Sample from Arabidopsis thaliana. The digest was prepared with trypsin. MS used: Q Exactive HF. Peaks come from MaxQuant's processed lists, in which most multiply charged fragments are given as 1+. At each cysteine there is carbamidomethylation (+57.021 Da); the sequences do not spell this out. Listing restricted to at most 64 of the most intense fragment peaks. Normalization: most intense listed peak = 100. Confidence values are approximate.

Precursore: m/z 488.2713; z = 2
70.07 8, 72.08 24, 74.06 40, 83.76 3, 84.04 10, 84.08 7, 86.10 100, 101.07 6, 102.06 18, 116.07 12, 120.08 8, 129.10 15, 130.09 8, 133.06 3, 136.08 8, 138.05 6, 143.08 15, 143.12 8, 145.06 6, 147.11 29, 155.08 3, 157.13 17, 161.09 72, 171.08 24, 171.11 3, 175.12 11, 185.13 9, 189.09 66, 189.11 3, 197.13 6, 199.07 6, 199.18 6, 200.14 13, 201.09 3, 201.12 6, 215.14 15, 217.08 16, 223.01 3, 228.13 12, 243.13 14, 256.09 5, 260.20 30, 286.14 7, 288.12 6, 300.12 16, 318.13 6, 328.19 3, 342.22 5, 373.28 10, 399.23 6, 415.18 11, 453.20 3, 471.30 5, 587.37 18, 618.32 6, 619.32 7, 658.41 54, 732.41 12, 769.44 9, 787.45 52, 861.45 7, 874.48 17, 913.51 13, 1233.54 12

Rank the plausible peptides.
TSEAVDILK
Confidence in the match: 0.99

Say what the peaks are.
147.11 y1, 260.20 y2, 373.28 y3, 587.37 y5, 658.41 y6, 787.45 y7, 874.48 y8, 189.09 b2, 318.13 b3, 129.10 y1-H2O, 130.09 y1-NH3, 769.44 y7-H2O, 171.08 b2-H2O, 300.12 b3-H2O, 74.06 a1, 161.09 a2, 143.12 internal-AV-CO, 171.11 internal-AV, 199.07 internal-SE-H2O, 201.09 internal-EA, 217.08 internal-SE, 286.14 internal-AVD, 288.12 internal-SEA, 328.19 internal-VDI, 399.23 internal-AVDI, 415.18 internal-EAVD, 72.08 V immonium, 84.04 E-H2O immonium, 84.08 K-NH3 immonium, 86.10 L/I immonium, 102.06 E immonium

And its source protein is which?
Phenylalanine ammonia-lyase 2 (PAL2, P45724), residues 502 to 510; it is shared, with other genes numbering 4.

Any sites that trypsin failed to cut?
It has none.